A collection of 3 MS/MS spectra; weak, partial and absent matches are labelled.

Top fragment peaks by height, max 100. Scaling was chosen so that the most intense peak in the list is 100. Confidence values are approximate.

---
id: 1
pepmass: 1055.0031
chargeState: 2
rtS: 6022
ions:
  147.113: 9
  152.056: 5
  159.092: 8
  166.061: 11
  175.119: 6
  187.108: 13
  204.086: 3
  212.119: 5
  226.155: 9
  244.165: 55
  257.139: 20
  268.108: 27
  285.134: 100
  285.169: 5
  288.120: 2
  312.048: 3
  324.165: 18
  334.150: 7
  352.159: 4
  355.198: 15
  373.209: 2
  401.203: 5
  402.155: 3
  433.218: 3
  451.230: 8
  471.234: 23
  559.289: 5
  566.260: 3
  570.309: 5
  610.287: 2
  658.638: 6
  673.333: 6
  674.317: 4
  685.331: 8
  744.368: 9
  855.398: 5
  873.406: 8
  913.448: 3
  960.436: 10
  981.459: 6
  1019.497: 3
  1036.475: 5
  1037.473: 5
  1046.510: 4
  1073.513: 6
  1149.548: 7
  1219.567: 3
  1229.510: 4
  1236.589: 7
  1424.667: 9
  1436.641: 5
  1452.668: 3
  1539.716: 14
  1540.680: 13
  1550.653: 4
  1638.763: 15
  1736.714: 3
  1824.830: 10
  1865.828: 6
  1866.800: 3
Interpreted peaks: y1 (147.113); y2 (244.165); y3 (373.209); y4 (559.289); y5 (673.333); y6 (744.368); y8 (960.436); y9 (1073.513); y12 (1424.667); y13 (1539.716); y14 (1638.763); y15 (1824.830); y16^2 (981.459); b2 (285.134); b3 (471.234); b4 (570.309); b5 (685.331); b7 (873.406); b8 (1036.475); b9 (1149.548); b10 (1236.589); b12 (1436.641); b15 (1865.828); y2-H2O (226.155); y3-H2O (355.198); b7-H2O (855.398); b10-NH3 (1219.567); b10-NH3^2 (610.287); b11-H2O^2 (674.317); a2 (257.139); internal SEA (288.120); internal HK[+58.0055] (324.165); internal K[+58.0055]VD (401.203); imm W (159.092); b8 iso1 (1037.473)
Assignment: FHK[+58.0055]VDSTYLSEANWEPK, 0.75; alternatively something else, 0.25

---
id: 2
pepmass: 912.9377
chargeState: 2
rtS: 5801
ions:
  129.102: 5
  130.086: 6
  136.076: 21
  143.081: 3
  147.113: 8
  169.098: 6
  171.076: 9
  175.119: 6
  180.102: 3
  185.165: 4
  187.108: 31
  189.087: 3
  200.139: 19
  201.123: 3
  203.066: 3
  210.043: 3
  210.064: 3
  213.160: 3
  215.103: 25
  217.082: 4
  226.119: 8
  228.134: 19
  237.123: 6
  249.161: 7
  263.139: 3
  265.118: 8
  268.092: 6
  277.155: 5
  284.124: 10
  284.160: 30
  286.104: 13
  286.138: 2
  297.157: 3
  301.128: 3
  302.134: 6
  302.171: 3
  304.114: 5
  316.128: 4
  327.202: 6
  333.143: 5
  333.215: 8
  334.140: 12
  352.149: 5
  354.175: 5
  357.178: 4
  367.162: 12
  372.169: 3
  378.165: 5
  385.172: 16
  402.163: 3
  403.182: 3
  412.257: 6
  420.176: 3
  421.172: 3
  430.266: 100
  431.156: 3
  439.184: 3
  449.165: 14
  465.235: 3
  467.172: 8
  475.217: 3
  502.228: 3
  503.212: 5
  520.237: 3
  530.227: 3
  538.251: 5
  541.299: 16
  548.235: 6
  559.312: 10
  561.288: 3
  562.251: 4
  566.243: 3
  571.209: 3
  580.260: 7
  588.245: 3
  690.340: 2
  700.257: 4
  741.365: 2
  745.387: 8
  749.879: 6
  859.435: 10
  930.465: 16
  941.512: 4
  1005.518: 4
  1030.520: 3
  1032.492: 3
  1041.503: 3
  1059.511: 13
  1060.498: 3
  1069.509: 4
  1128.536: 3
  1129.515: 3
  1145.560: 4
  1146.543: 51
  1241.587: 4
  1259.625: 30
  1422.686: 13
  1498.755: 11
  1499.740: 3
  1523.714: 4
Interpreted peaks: y1 (147.113); y2 (333.215); y3 (430.266); y4 (559.312); y5 (745.387); y6 (859.435); y7 (930.465); y8 (1059.511); y9 (1146.543); y10 (1259.625); y11 (1422.686); b2 (215.103); b3 (302.134); b4 (403.182); b5 (566.243); y1-H2O (129.102); y1-NH3 (130.086); y3-H2O (412.257); y4-H2O (541.299); y8-H2O (1041.503); y9-H2O (1128.536); y9-NH3 (1129.515); b3-H2O (284.124); b4-H2O (385.172); b5-H2O (548.235); a2 (187.108); a5 (538.251); internal ST-H2O (171.076); internal ST (189.087); internal LS (201.123); internal DS (203.066); internal SE (217.082); internal TY-CO (237.123); internal YL-CO (249.161); internal TY (265.118); internal YL (277.155); internal PK[+58.0055] (284.160); internal DST-H2O (286.104); internal NW (301.128); internal DST (304.114); internal WE (316.128); internal STY-H2O (334.140); internal STY (352.149); internal ANW (372.169); internal SEAN (402.163); internal STYL (465.235); imm Y (136.076)
Assignment: VDSTYLSEANWEPK[+58.0055]K, 0.75; alternatively something else, 0.25

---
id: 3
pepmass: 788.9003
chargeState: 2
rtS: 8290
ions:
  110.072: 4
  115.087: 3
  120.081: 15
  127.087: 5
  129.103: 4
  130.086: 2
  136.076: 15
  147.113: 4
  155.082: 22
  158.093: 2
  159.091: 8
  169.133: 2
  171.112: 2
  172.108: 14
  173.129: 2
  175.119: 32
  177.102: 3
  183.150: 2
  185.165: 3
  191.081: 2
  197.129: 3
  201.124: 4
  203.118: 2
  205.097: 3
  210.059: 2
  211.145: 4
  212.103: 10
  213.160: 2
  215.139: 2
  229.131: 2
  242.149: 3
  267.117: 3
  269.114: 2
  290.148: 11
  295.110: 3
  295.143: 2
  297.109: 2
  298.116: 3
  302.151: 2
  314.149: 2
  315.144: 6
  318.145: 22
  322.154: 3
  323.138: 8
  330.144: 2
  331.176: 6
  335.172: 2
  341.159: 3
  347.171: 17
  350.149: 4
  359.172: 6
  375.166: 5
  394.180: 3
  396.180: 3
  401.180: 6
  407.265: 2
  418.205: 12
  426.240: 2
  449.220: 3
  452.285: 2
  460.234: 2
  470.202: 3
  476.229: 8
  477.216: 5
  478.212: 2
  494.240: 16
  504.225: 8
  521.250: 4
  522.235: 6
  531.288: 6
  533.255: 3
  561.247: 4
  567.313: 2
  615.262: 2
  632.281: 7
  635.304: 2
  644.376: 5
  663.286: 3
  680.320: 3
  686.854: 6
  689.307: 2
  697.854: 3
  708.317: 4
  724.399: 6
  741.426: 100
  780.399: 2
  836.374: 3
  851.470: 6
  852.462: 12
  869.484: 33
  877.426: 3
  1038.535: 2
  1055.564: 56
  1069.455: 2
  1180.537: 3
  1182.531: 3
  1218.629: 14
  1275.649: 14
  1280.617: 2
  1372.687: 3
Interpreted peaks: y1 (175.119); y2 (290.148); y3 (418.205); y4 (531.288); y5 (644.376); y6 (741.426); y7 (869.484); y8 (1055.564); y9 (1218.629); y10 (1275.649); y11^2 (686.854); b2 (205.097); b3 (302.151); b4 (359.172); b5 (522.235); b6 (708.317); b7 (836.374); y1-NH3 (158.093); y3-NH3 (401.180); y6-NH3 (724.399); y7-H2O (851.470); y7-NH3 (852.462); y7-H2O^2 (426.240); y8-NH3 (1038.535); b4-H2O (341.159); b5-H2O (504.225); a2 (177.102); a4 (331.176); a5 (494.240); a6 (680.320); internal GP-CO (127.087); internal GP (155.082); internal PL-CO (183.150); internal PL (211.145); internal GPG (212.103); internal IQ (242.149); internal WQ (315.144); internal PGY (318.145); internal YW-CO (322.154); internal YW (350.149); internal GPGY (375.166); internal QPLI (452.285); internal YWQ (478.212); internal PLIQD (567.313); internal PGYWQ (632.281); imm F (120.081); imm Y (136.076); imm W (159.091)
Assignment: FGPGYWQPLIQDR, 0.99
Precursor error: +1.7 ppm | Bond coverage: 11 of 12 | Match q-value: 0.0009 | Specificity: one end was not made by the enzyme

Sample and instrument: The study's record names Caenorhabditis elegans and Homo sapiens. Protease used: trypsin. Fragment spectra were generated by HCD and measured on Q Exactive HF.